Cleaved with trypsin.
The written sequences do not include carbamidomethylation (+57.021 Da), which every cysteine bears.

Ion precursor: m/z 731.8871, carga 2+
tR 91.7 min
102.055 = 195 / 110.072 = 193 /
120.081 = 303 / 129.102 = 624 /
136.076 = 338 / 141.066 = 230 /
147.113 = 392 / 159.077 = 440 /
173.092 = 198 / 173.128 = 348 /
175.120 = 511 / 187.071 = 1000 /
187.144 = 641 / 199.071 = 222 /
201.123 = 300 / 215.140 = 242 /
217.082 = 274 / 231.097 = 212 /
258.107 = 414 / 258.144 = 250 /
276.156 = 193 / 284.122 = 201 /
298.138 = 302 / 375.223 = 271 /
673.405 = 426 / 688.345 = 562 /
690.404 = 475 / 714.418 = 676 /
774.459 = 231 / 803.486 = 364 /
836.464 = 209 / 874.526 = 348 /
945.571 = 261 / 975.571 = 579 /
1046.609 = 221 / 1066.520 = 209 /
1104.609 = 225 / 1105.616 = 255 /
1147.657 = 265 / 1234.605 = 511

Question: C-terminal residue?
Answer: K = lysine.

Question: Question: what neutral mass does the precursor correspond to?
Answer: It is 1461.760 Da, since (m/z − 1.00728) × 2 gives that value.

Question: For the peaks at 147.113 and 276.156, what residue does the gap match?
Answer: Observed difference: 129.043. Matching residue: glutamate (E). Residue mass: 129.043.

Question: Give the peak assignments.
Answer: 187.071 b2, 129.102 y1-H2O, 975.571 y9, 690.404 y6, 159.077 a2, 258.107 b3, 147.113 y1, 803.486 y7, 874.526 y8, 375.223 y3, 1105.616 y10 M+1, 258.144 y2-H2O, 1104.609 y10, 102.055 imm(E), 276.156 y2

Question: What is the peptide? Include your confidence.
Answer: GEATETALTTLVEK
Match confidence: high

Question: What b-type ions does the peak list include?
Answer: b2 and b3.

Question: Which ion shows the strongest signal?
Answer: The ion observed at m/z 187.071 is b2. It represents the first 2 residues (GE), charge 1+.

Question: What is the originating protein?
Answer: Sarcoplasmic/endoplasmic reticulum calcium ATPase 1 (Atp2a1, Q8R429), residues 438 to 451.